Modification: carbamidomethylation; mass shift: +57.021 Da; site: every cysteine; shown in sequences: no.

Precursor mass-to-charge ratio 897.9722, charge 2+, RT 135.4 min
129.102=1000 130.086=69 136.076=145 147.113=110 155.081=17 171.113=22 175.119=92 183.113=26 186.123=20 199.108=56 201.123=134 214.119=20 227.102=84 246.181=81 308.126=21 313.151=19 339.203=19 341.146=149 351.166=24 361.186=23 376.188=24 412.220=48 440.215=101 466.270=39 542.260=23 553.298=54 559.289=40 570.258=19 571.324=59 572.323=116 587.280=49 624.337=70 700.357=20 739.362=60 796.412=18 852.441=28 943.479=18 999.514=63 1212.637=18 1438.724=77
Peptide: DLKPENVFIDASGYVK
Assignment confidence: high
Not ruled out: none close
Molecular formula: C82H127N19O26
Share of listed intensity explained: 77%
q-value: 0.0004
Precursor neutral mass: 1793.930 Da
Order not fixed by the main ion series: D1-K3, P4-E5, N6-V7, G13-Y14
Fragment matches: {"y1": 147.113, "y2": 246.181, "y4": 466.270, "y5": 553.298, "y6": 624.337, "y7": 739.362, "y8": 852.441, "y9": 999.514, "y11": 1212.637, "y13": 1438.724, "b7": 796.412, "b8": 943.479, "y1-H2O": 129.102, "y1-NH3": 130.086, "b3-H2O": 339.203, "a2": 201.123, "internal SGY": 308.126, "internal PEN": 341.146, "internal NVF": 361.186, "internal FID": 376.188, "internal PENV": 440.215, "internal PENVF": 587.280, "Y immonium": 136.076}

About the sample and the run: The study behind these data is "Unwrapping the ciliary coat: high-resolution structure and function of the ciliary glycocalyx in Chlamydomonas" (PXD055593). The sample is from Chlamydomonas reinhardtii. The sample: strain: M32; genotype: wild type; material: isolated cilia. The protein sample was treated with trypsin for digestion. Instrument and fragmentation method: Q Exactive HF, HCD.